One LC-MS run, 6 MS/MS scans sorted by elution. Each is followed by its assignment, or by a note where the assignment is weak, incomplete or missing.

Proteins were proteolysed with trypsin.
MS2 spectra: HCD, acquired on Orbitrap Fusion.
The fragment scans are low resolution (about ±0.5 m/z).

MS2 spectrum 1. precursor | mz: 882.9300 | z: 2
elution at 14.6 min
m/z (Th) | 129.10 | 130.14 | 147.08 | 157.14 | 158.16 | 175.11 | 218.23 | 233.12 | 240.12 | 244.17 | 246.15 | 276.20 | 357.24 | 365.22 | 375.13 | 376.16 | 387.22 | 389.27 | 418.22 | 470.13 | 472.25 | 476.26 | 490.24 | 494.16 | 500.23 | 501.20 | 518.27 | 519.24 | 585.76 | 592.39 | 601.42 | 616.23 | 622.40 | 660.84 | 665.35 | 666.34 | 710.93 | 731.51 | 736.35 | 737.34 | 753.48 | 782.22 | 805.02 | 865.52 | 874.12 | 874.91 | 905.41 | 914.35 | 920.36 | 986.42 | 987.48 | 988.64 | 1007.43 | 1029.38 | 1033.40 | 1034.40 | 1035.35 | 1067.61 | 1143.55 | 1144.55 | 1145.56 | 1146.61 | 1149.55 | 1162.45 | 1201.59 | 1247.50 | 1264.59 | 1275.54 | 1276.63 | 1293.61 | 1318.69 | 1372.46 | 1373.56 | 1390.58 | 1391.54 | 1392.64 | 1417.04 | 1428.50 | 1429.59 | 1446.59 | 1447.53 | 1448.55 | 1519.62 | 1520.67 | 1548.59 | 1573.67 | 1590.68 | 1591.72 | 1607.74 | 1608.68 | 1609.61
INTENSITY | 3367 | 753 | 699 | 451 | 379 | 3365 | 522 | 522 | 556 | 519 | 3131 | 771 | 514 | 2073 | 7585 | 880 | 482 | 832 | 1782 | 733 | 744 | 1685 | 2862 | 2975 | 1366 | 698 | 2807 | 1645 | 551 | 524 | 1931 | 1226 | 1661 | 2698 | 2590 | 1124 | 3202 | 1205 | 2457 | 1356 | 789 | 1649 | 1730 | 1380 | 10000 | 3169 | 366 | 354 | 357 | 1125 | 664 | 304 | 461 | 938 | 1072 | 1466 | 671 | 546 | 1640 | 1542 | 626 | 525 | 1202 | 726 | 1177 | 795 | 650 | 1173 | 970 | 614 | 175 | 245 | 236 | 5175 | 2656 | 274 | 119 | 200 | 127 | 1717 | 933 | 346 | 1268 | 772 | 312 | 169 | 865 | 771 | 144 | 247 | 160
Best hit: SAADRDAAFEKIN(+0.98)EAR 0.99
Chemical formula: C73H117N23O28; Measured neutral mass: 1763.845 Da
Fragment annotation: 157.14 y1-H2O, 175.11 y1, 246.15 y2, 357.24 y3-H2O, 375.13 y3, 376.16 y3 isotope, 472.25 y4-H2O, 490.24 y4, 501.20 b5, 616.23 b6, 710.93 y12 2+, 731.51 y6, 874.12 precursor-H2O 2+, 905.41 b9, 1007.43 y8, 1034.40 b10, 1035.35 b10 isotope, 1149.55 y10, 1162.45 b11, 1264.59 y11, 1275.54 b12, 1276.63 b12 isotope, 1390.58 b13, 1391.54 b13 isotope, 1519.62 b14, 1520.67 b14 isotope, 1573.67 b15-NH3, 1590.68 b15, 1591.72 b15 isotope

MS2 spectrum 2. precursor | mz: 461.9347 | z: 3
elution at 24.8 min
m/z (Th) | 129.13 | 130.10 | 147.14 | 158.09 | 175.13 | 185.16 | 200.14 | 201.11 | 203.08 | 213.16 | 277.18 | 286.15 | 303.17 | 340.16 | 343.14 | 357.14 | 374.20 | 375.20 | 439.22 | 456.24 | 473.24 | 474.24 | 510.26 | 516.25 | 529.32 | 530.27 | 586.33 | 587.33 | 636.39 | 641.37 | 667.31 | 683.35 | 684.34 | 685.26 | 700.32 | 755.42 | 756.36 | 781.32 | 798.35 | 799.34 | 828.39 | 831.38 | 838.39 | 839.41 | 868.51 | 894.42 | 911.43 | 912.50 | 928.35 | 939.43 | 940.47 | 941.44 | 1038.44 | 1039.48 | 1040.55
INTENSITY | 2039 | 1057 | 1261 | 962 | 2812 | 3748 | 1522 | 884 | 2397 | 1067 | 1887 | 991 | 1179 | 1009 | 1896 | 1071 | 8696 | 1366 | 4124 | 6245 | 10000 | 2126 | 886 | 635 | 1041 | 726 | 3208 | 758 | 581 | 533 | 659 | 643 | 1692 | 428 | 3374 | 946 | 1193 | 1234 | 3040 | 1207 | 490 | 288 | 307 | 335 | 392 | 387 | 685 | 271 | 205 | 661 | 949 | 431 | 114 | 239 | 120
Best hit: KGK(+43.01)VPMNIVAQR 0.75; else (+43.01)-KGKVPMNIVAQR 0.05; else K(+43.01)GKVPMNIVAQR 0.05
The peaks do not settle the modification site.
Measured neutral mass: 1382.782 Da
Fragment annotation, assuming the first: 158.09 a2 or y1-NH3, 175.13 y1, 277.18 b5 2+, 286.15 y2-NH3, 303.17 y2, 340.16 b3-NH3, 343.14 b6 2+, 357.14 b3, 374.20 y3, 375.20 y3 isotope, 439.22 b4-NH3, 473.24 y4, 474.24 y4 isotope, 586.33 y5, 587.33 y5 isotope, 667.31 b6-NH3, 683.35 y6-NH3, 684.34 b6, 685.26 b6 isotope, 700.32 y6, 781.32 b7-NH3, 798.35 b7, 799.34 b7 isotope, 831.38 y7, 894.42 b8-NH3, 911.43 b8, 912.50 b8 isotope, 928.35 y8

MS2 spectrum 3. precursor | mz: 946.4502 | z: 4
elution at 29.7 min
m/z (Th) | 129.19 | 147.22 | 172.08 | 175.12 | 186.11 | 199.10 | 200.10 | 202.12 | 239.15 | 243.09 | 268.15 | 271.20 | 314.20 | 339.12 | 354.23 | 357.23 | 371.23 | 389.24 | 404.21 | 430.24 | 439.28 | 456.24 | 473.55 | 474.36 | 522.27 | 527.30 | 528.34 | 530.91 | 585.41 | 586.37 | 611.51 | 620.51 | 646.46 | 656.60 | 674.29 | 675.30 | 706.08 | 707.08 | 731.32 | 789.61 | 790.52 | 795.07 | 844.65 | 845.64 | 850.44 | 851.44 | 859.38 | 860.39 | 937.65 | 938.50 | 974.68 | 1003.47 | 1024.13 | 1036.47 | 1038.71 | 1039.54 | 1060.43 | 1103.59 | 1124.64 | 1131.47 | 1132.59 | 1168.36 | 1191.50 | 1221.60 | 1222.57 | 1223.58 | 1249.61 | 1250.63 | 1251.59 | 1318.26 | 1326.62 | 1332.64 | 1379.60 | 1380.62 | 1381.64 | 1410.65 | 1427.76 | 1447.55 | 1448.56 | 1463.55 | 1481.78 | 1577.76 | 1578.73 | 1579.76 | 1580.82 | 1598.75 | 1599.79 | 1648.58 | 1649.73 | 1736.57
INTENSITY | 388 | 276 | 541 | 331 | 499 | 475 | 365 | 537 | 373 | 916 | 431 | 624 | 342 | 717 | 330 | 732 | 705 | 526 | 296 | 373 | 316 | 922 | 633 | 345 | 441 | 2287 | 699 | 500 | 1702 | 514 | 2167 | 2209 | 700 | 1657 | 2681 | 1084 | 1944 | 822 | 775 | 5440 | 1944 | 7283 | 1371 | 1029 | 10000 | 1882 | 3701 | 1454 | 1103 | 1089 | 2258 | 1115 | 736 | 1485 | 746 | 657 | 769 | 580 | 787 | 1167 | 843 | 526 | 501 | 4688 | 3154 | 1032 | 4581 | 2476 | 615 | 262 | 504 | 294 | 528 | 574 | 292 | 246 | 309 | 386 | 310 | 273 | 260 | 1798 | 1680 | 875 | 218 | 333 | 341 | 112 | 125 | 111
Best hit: NRNAAFGQSGGANSDSN(+0.98)SVGNAQPTSAPSVESHPVLEK 0.40; else NRNAAFGQSGGANSDSNSVGNAQPTSAPSVESHPVLEK picked at isotope +1 0.35; else NRNAAFGQSGGAN(+0.98)SDSNSVGNAQPTSAPSVESHPVLEK 0.10; else NRNAAFGQSGGANSDSNSVGN(+0.98)AQPTSAPSVESHPVLEK 0.05
Taxon: Mus musculus; Measured neutral mass: 3781.772 Da
Fragment annotation, assuming the first: 147.22 y1, 243.09 a2, 271.20 b2, 371.23 y3-H2O, 389.24 y3, 430.24 b8 2+, 456.24 b4, 527.30 b5, 528.34 b5 isotope, 530.91 b11 2+, 585.41 y5, 586.37 y5 isotope, 611.51 y11 2+, 674.29 b6, 675.30 b6 isotope, 731.32 b7, 789.61 y15 2+, 859.38 b8, 860.39 b8 isotope, 938.50 y8, 974.68 y19 2+, 1003.47 b10, 1024.13 y20 2+, 1060.43 b11, 1124.64 y10, 1131.47 b12, 1132.59 b12 isotope, 1221.60 y11, 1222.57 y11 isotope, 1326.62 y26 2+, 1332.64 b14, 1379.60 y13, 1447.55 b15, 1448.56 b15 isotope, 1577.76 y15, 1578.73 y15 isotope, 1649.73 b17, 1736.57 b18

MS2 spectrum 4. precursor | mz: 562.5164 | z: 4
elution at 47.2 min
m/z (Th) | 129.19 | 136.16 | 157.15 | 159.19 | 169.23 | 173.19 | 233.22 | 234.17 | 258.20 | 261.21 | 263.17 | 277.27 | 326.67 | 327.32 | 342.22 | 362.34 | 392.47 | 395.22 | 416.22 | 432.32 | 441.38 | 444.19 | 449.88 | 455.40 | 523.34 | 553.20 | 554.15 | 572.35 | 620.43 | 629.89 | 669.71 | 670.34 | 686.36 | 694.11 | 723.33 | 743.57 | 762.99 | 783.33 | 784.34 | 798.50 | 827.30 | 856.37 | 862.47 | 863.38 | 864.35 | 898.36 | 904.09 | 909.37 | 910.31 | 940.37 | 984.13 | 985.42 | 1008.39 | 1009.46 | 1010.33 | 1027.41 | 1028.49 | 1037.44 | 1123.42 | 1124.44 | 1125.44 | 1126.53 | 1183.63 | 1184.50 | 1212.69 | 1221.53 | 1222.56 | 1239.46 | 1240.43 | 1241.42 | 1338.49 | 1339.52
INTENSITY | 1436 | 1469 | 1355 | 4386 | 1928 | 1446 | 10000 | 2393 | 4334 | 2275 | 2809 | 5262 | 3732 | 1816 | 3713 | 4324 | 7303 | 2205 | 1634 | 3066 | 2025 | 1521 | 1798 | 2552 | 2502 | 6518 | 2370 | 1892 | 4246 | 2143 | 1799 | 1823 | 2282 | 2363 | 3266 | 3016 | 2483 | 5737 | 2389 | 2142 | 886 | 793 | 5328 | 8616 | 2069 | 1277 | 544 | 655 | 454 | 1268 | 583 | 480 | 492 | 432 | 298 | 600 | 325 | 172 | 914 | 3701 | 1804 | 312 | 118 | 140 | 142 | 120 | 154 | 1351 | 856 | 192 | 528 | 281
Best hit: none found
Measured neutral mass: 2246.036 Da

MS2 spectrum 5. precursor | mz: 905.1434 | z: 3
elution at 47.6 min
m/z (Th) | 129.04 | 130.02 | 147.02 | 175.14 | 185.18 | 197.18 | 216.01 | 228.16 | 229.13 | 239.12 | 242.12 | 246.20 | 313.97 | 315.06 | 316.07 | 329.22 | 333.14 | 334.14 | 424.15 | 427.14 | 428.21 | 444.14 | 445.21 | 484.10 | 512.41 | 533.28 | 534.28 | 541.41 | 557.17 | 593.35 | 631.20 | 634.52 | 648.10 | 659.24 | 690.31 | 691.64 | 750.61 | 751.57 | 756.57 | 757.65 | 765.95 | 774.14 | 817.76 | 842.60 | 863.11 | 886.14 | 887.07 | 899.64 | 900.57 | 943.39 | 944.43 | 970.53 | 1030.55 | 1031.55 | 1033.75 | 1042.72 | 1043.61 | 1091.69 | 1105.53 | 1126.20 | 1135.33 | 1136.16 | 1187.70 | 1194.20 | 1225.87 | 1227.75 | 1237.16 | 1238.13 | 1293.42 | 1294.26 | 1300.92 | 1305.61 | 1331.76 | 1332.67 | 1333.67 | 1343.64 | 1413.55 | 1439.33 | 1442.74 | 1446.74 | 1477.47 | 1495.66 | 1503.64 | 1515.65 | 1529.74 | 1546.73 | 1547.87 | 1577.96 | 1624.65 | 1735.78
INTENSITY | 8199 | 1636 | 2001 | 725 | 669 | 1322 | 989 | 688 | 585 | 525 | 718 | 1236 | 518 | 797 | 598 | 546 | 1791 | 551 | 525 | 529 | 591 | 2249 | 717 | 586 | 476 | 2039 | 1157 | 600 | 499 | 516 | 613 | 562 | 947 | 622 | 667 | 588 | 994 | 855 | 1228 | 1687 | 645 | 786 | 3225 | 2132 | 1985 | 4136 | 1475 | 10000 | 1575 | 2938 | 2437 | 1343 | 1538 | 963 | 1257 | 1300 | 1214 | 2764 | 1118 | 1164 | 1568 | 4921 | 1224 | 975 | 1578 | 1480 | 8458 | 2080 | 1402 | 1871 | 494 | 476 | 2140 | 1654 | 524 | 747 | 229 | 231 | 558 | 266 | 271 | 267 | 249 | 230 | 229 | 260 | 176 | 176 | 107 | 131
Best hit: KISN(+0.98)GEGVERVFQTHSPVVDSISVK 0.95
Chemical formula: C118H193N33O40; Measured neutral mass: 2712.408 Da
Fragment annotation: 129.04 y1-H2O, 147.02 y1, 228.16 y2-H2O, 242.12 b2, 246.20 y2, 315.06 y3-H2O, 329.22 b3, 333.14 y3, 427.14 b4-NH3, 428.21 y4-H2O, 444.14 b4, 445.21 b4 isotope, 484.10 b5-NH3, 533.28 y5, 631.20 y6-NH3, 757.65 y21 3+, 842.60 b15 2+, 886.14 b16 2+, 943.39 y9, 1030.55 y10, 1031.55 y10 isotope, 1033.75 b19 2+ or y19-H2O 2+, 1042.72 y19 2+, 1135.33 y21 2+, 1227.75 y23-H2O 2+, 1293.42 y24 2+, 1529.74 b14-NH3, 1546.73 b14, 1547.87 b14 isotope

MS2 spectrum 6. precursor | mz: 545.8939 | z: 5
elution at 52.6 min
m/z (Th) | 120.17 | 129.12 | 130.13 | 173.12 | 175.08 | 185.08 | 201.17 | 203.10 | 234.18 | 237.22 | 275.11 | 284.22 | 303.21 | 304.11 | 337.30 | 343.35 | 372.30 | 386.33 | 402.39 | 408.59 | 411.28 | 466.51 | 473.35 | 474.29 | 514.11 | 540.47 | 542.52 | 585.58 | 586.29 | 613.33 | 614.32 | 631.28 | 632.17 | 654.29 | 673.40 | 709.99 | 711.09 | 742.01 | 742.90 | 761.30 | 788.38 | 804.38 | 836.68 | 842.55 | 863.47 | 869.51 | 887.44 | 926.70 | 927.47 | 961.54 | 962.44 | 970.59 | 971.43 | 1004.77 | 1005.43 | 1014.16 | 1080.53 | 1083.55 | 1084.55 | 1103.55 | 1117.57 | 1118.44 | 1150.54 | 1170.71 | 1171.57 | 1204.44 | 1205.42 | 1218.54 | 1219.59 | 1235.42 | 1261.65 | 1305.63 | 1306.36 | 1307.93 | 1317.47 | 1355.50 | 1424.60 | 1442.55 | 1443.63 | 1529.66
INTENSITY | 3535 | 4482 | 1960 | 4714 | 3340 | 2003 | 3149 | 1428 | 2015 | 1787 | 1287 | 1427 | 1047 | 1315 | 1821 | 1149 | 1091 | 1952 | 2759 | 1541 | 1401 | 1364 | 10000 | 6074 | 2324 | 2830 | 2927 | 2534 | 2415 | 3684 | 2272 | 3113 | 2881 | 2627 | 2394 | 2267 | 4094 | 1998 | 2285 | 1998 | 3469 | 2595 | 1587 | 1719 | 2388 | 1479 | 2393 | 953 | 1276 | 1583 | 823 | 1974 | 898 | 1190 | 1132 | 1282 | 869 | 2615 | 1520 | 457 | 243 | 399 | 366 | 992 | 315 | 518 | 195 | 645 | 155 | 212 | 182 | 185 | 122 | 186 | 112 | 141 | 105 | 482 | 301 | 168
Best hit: ISNGEGVERVFQTHSPVVDSIAVKR picked at isotope +1 0.55; else ISNGEGVER(+0.98)VFQTHSPVVDSIAVKR 0.20; else ISNGEGVERVFQ(+0.98)THSPVVDSIAVKR 0.05; else ISN(+0.98)GEGVERVFQTHSPVVDSIAVKR 0.05
Measured neutral mass: 2724.433 Da (M+1 peak)
Fragment annotation, assuming the first: 120.17 immonium F, 173.12 a2, 175.08 y1, 201.17 b2, 237.22 y4 2+, 303.21 y2, 337.30 y6 2+, 372.30 b4, 402.39 y3, 473.35 y4, 586.29 y5, 613.33 b17 3+, 654.29 y12 2+, 673.40 y6, 788.38 y7, 804.38 y22 3+, 842.55 y15 2+, 869.51 y8-H2O, 887.44 y8, 1083.55 y10, 1084.55 y10 isotope, 1103.55 y20-H2O 2+, 1117.57 b21-H2O 2+, 1170.71 y11